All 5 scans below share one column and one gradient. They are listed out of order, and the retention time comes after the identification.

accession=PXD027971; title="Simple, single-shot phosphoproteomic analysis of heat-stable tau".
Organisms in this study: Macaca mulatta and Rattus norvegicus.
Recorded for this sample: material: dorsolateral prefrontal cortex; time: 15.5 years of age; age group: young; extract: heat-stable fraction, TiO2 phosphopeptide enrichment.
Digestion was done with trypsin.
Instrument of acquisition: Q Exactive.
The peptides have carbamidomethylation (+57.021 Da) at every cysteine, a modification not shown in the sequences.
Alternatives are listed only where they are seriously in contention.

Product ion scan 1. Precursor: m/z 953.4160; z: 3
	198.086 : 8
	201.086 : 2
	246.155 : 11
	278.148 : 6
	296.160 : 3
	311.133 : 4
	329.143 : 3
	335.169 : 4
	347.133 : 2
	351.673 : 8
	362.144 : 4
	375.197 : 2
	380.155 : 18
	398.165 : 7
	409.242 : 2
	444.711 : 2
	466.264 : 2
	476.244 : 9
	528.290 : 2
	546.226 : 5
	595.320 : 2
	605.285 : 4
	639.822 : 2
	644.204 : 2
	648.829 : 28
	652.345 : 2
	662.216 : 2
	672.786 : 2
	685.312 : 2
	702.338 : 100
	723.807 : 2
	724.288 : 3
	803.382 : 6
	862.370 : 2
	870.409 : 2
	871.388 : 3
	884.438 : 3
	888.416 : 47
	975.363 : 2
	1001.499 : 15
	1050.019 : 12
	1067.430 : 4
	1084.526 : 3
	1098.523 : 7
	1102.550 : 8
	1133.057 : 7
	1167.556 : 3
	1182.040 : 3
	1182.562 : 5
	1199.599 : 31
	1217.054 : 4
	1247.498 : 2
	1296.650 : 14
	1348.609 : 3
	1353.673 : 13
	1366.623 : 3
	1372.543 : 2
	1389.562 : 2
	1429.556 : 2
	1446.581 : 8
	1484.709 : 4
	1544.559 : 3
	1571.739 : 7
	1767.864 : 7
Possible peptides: {"EAQS[Phospho]PS[Phospho]PPHPVSMGPPTLWPETEAR": "confident"}
Ion assignments: b(2) = 201.09, y(2) = 246.16, internal-PPT-H2O = 278.15, internal-PPT = 296.16, b(3)-H2O = 311.13, b(3) = 329.14, y(6)++ = 351.67, y(3) = 375.20, b(4)-H3PO4 = 398.17, internal-PPTL = 409.24, y(7)++ = 444.71, y(4) = 476.24, internal-PPHPV = 528.29, internal-PPTLW = 595.32, y(5) = 605.29, y(11)-H2O++ = 639.82, y(11)++ = 648.83, b(6)-H3PO4 = 662.22, y(6)-NH3 = 685.31, y(6) = 702.34, y(7)-H2O = 870.41, y(7)-NH3 = 871.39, y(16)++ = 884.44, y(7) = 888.42, y(8) = 1001.50, y(19)++ = 1050.02, y(9) = 1102.55, y(21)-H3PO4++ = 1133.06, y(21)++ = 1182.04, y(10)-NH3 = 1182.56, y(10) = 1199.60, y(11) = 1296.65, y(12) = 1353.67, y(13) = 1484.71, b(14)-H2O = 1544.56, y(14) = 1571.74, y(16) = 1767.86
tR = 136.1 min

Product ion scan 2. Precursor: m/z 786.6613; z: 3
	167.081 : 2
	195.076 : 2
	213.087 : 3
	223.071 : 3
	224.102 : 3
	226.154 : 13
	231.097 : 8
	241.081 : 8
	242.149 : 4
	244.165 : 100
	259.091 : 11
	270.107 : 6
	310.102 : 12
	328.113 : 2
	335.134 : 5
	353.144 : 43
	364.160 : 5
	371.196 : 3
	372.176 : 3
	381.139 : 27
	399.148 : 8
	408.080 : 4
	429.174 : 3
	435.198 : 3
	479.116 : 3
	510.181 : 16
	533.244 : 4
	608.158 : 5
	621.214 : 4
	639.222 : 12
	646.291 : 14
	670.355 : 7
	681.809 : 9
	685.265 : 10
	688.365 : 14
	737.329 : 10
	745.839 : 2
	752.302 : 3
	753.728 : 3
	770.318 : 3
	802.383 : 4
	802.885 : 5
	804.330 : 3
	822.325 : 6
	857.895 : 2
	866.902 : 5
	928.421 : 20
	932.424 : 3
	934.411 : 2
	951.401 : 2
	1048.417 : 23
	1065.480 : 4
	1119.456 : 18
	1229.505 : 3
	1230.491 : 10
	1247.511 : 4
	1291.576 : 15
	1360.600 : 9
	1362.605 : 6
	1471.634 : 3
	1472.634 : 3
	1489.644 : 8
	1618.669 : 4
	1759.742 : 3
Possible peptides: {"EES[Phospho]AEELQAPEHPDEVEDPK": "confident"}
Ion assignments: internal-PD = 213.09, y(2)-H2O = 226.15, a(2) = 231.10, b(2)-H2O = 241.08, internal-LQ = 242.15, y(2) = 244.17, b(2) = 259.09, b(3)-H3PO4 = 328.11, internal-PEH = 364.16, internal-EEL = 372.18, b(4)-H3PO4 = 399.15, b(3)-H2O = 408.08, internal-APEH = 435.20, b(4)-H2O = 479.12, y(9)++ = 533.24, b(5)-H2O = 608.16, y(11)++ = 646.29, y(12)++ = 681.81, internal-PDEVED = 685.27, y(13)-NH3++ = 737.33, y(13)++ = 745.84, b(7)-H3PO4 = 770.32, y(14)++ = 802.38, y(14)++ isotope = 802.89, y(15)-H2O++ = 857.90, y(15)++ = 866.90, y(8) = 928.42, b(17)-H3PO4++ = 951.40, y(9) = 1065.48, y(11) = 1291.58, y(12) = 1362.61
tR = 74.2 min

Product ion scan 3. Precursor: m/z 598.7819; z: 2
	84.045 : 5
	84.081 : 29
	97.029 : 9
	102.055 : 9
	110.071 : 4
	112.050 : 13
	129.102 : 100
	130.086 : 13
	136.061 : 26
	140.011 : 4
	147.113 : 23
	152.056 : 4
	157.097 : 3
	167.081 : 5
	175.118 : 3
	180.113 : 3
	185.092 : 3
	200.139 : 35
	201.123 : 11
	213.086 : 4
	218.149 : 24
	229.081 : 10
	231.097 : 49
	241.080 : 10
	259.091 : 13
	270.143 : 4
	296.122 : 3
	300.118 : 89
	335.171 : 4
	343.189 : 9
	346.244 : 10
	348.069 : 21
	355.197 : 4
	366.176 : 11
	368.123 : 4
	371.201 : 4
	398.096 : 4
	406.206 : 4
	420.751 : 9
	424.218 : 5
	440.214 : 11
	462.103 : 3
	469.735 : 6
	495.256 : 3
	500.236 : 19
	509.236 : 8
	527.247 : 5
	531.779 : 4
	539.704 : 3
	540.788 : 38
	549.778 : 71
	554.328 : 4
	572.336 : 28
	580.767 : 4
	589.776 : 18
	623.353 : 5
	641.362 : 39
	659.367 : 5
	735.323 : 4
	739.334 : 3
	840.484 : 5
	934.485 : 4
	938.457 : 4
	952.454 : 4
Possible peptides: {"EEAKS[Phospho]PEKAK": "confident"}
Ion assignments: imm(E-H2O) = 84.05, imm(K-NH3) = 84.08, a(1) = 102.06, y(1)-H2O = 129.10, y(1)-NH3 = 130.09, y(1) = 147.11, y(2)-H2O = 200.14, y(2)-NH3 = 201.12, y(2) = 218.15, a(2) = 231.10, b(2)-H2O = 241.08, b(2) = 259.09, y(3) = 346.24, internal-PEK = 355.20, y(8)-H3PO4++ = 420.75, b(4)-H2O = 440.21, y(8)++ = 469.74, b(5)-H3PO4 = 527.25, y(5)-H2O = 554.33, y(5) = 572.34, prec-H2O++ = 589.78, y(6)-H3PO4 = 641.36, y(6) = 739.33, y(8)-H3PO4 = 840.48, y(8) = 938.46, b(9)-H3PO4 = 952.45
tR = 25.2 min

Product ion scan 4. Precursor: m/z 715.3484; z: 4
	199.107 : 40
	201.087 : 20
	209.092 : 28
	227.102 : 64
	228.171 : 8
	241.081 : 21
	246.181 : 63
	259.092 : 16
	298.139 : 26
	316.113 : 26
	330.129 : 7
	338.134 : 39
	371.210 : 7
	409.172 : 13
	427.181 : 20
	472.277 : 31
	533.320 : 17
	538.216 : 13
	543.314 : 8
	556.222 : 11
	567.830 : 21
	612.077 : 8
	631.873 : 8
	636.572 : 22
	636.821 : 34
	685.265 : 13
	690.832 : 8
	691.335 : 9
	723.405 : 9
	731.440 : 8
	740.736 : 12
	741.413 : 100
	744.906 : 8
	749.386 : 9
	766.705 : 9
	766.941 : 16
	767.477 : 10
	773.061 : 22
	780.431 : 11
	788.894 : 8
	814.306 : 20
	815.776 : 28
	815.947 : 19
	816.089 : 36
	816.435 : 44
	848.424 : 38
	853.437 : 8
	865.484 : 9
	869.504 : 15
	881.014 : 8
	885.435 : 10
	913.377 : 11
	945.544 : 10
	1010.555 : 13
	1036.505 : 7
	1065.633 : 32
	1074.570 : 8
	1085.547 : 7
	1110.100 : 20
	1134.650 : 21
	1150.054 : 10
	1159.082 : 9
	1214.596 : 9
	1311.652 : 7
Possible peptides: {"GEEPEAEEEEVAAKKS[Phospho]PVKPTAPEVK": "confident"}
Ion assignments: internal-PT = 199.11, internal-EA = 201.09, internal-EP-H2O = 209.09, internal-EP = 227.10, y(2)-H2O = 228.17, internal-EE-H2O = 241.08, y(2) = 246.18, internal-EE = 259.09, internal-PEA = 298.14, b(3) = 316.11, internal-EAE = 330.13, y(7)++ = 371.21, internal-EPEA = 427.18, y(4) = 472.28, y(10)++ = 533.32, y(5) = 543.31, internal-PEAEE = 556.22, y(11)-H3PO4++ = 567.83, y(12)-H3PO4++ = 631.87, y(23)++++ = 636.57, y(23)++++ isotope = 636.82, internal-PEAEEE = 685.27, y(7)-H2O = 723.41, y(14)-H3PO4++ = 731.44, y(7) = 741.41, y(13)++ = 744.91, y(20)+++ = 749.39, y(21)+++ = 773.06, y(14)++ = 780.43, y(15)++ = 815.95, y(23)+++ = 848.42, y(16)++ = 865.48, y(8) = 869.50, y(17)-H3PO4++ = 881.01, y(18)-H3PO4++ = 945.54, y(10) = 1065.63, y(20)-H3PO4++ = 1074.57, y(21)-H3PO4++ = 1110.10, y(11)-H3PO4 = 1134.65, y(21)++ = 1159.08
tR = 88.5 min

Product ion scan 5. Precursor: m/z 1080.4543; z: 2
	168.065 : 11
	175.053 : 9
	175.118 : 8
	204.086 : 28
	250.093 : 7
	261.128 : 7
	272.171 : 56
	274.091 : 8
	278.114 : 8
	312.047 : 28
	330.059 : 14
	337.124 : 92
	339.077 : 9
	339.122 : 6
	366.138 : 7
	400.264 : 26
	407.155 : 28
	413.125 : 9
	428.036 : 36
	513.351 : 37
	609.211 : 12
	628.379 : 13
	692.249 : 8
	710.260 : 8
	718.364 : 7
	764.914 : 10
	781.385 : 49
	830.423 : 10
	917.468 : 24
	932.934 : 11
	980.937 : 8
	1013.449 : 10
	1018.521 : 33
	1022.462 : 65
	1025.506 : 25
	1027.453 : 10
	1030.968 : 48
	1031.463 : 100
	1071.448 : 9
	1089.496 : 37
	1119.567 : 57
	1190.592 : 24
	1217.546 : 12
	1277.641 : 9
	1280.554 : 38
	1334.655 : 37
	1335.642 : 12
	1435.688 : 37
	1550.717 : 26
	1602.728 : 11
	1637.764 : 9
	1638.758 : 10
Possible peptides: {"ES[Phospho]PESDTGSATTSSDDIKPR": "fairly confident"}
Ion assignments: y(1) = 175.12, y(2) = 272.17, y(3) = 400.26, y(4) = 513.35, y(5) = 628.38, y(14)++ = 718.36, y(7) = 830.42, y(8) = 917.47, y(9) = 1018.52, prec-H3PO4++ = 1031.46, prec-H2O++ = 1071.45, y(10) = 1119.57, y(11) = 1190.59, y(12) = 1277.64, y(13) = 1334.66, y(14) = 1435.69, y(15) = 1550.72, y(16) = 1637.76, y(16) isotope = 1638.76
tR = 50.5 min